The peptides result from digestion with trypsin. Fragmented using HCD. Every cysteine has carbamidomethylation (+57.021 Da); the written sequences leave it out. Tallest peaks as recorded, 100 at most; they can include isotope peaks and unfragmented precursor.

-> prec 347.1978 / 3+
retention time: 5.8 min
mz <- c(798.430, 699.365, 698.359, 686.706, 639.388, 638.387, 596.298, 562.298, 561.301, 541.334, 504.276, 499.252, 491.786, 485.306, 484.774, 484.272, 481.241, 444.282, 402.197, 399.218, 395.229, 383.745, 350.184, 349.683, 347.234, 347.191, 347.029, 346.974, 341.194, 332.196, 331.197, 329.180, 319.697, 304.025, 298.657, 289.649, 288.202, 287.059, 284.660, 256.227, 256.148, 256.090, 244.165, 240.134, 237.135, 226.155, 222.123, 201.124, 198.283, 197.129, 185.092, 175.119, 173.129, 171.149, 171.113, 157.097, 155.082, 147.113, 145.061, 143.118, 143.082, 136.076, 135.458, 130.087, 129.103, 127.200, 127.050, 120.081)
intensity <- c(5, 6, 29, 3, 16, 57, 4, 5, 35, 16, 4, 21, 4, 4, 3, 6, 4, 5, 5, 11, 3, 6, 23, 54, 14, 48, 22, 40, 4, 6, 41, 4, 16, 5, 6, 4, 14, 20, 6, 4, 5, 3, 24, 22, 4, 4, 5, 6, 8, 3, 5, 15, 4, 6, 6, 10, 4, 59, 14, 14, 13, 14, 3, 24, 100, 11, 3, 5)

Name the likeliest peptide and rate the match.
- GSEKPPISPK [almost certain]

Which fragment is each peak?
- 127.05: b2-H2O
- 129.10: y1-H2O
- 130.09: y1-NH3
- 145.06: b2
- 147.11: y1
- 157.10: y3-H2O++
- 173.13: internal-IS-CO
- 185.09: internal-SP
- 201.12: internal-IS
- 226.16: y2-H2O
- 244.17: y2
- 256.09: b3-H2O
- 289.65: b6-H2O++
- 298.66: b6++
- 319.70: y6++
- 331.20: y3
- 341.19: precursor-H2O+++
- 383.75: y7++
- 395.23: internal-PPIS
- 402.20: b4
- 444.28: y4
- 481.24: b5-H2O
- 491.79: y9++
- 499.25: b5
- 541.33: y5
- 596.30: b6
- 638.39: y6
- 639.39: y6 13C

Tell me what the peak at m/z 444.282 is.
m/z 444.282 is identified as y4, representing the last 4 residues (ISPK), charge 1+.

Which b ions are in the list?
b2, b4, b5 and b6.